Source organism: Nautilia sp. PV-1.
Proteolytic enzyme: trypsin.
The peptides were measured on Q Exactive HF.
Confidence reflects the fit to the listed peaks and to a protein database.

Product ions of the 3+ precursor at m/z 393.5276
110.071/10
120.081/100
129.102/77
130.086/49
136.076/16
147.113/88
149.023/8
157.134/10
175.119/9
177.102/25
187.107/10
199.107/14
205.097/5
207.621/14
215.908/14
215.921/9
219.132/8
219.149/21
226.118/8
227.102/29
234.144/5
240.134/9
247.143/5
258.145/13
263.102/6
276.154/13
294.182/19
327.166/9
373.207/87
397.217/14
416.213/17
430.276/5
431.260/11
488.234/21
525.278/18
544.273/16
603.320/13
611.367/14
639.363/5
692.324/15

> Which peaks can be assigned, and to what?
147.113 [y1 +K] | 276.154 [y2 +E] | 373.207 [y3 +P] | 187.107 [y3(2+)] | 488.234 [y4 +D] | 692.324 [y6 +GF] | 416.213 [b4] | 544.273 [b6 +AG] | 129.102 [y1-H2O] | 130.086 [y1-NH3] | 258.145 [y2-H2O] | 199.107 [b2-NH3] | 327.166 [b3-H2O] | 177.102 [int GF-CO] | 205.097 [int GF] | 227.102 [int PE] | 263.102 [int FD] | 120.081 [immonium F]

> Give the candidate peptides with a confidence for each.
SKEAAGFDPEK - 0.99

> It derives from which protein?
Transketolase (tkt, B9L6S7, Nautilia profundicola), residues 266 to 276.

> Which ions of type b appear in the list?
b4 and b6.